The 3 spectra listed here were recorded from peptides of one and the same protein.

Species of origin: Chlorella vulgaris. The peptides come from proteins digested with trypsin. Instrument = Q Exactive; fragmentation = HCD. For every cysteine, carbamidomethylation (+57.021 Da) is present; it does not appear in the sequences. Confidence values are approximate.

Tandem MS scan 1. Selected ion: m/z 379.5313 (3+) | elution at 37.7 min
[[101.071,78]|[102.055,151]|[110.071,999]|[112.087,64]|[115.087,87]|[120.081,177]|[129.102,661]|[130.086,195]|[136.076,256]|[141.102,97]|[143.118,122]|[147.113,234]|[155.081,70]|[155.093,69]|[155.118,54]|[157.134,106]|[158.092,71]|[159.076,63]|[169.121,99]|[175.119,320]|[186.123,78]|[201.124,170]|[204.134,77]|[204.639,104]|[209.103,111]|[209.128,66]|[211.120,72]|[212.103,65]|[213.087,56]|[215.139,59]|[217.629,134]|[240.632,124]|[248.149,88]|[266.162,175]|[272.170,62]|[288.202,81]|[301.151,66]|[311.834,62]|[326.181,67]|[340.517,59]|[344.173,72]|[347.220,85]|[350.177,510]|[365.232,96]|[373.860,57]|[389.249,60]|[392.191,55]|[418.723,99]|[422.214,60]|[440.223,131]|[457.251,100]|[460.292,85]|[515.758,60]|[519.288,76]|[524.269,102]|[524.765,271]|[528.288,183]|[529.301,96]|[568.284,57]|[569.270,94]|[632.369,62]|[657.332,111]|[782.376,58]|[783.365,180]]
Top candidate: HKVDEARPNA
Reliability: firm, 99%
Close rivals: nothing close
Marked peaks: 102.055 = immonium E | 110.071 = immonium H | 112.087 = immonium R-NH3 | 240.632 = b4²⁺ | 248.149 = b2-H2O | 266.162 = b2 | 301.151 = y3 | 347.220 = b3-H2O | 365.232 = b3 | 373.860 = parent-NH3³⁺ | 418.723 = b7²⁺ | 440.223 = y4-NH3 | 457.251 = y4 | 515.758 = b9-NH3²⁺ | 524.269 = b9²⁺ | 528.288 = y5 | 657.332 = y6

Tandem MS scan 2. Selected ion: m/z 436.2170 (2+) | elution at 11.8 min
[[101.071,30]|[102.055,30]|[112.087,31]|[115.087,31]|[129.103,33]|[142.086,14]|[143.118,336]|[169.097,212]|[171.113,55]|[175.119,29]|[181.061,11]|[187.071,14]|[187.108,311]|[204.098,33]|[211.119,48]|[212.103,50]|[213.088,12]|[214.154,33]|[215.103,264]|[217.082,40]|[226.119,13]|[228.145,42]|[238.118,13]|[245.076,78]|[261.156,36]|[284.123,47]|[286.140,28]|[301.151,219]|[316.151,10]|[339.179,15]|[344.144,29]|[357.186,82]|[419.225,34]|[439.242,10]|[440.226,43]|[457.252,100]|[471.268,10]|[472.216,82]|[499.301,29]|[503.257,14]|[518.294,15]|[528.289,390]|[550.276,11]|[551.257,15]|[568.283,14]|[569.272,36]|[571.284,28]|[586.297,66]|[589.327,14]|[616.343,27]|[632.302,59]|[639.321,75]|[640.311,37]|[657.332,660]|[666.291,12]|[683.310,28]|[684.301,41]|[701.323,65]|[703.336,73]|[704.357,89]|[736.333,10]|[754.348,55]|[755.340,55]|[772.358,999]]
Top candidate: VDEARPNA
Reliability: firm, 99%
Close rivals: nothing close
Marked peaks: 102.055 = immonium E | 112.087 = immonium R-NH3 | 187.071 = y2-NH3 | 187.108 = a2 | 204.098 = y2 | 212.103 = internal-PN | 215.103 = b2 | 217.082 = internal-DE-CO | 228.145 = internal-AR | 245.076 = internal-DE | 284.123 = y3-NH3 | 301.151 = y3 | 316.151 = a3 | 339.179 = internal-EAR-H2O | 344.144 = b3 | 357.186 = internal-EAR | 439.242 = y4-H2O | 440.226 = y4-NH3 | 457.252 = y4 | 472.216 = internal-DEAR | 528.289 = y5 | 571.284 = b5 | 639.321 = y6-H2O | 640.311 = y6-NH3 | 657.332 = y6 | 754.348 = y7-H2O | 772.358 = y7

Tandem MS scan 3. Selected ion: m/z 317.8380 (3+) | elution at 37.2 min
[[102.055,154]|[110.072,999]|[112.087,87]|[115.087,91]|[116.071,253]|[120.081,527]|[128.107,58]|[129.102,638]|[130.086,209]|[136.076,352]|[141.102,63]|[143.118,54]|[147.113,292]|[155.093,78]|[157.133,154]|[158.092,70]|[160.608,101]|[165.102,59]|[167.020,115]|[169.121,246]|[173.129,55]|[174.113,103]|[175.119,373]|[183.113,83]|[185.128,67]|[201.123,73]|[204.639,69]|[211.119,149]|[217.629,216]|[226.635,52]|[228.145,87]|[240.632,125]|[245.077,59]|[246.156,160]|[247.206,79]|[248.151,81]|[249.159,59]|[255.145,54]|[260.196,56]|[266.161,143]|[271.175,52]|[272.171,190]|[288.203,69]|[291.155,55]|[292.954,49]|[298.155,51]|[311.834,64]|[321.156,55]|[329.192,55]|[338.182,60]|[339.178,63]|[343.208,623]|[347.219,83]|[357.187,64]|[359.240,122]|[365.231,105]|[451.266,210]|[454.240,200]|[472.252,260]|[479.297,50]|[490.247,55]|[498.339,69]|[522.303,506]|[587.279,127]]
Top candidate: HKVDEARP
Reliability: firm, 99%
Close rivals: nothing close
Marked peaks: 102.055 = immonium E | 110.072 = immonium H | 112.087 = immonium R-NH3 | 116.071 = y1 | 174.113 = b3-H2O²⁺ | 240.632 = b4²⁺ | 248.151 = b2-H2O | 255.145 = y2-NH3 | 266.161 = b2 | 272.171 = y2 | 311.834 = parent-H2O³⁺ | 339.178 = internal-EAR-H2O | 343.208 = y3 | 347.219 = b3-H2O | 357.187 = internal-EAR | 365.231 = b3 | 454.240 = y4-H2O | 472.252 = y4 | 587.279 = y5

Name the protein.
Antifreeze protein (hiC12, Q9SLP7).

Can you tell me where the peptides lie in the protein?
HKVDEARP (93-100), HKVDEARPNA (93-102), VDEARPNA (95-102).

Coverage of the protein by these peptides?
10% of the sequence (10 out of 104 residues).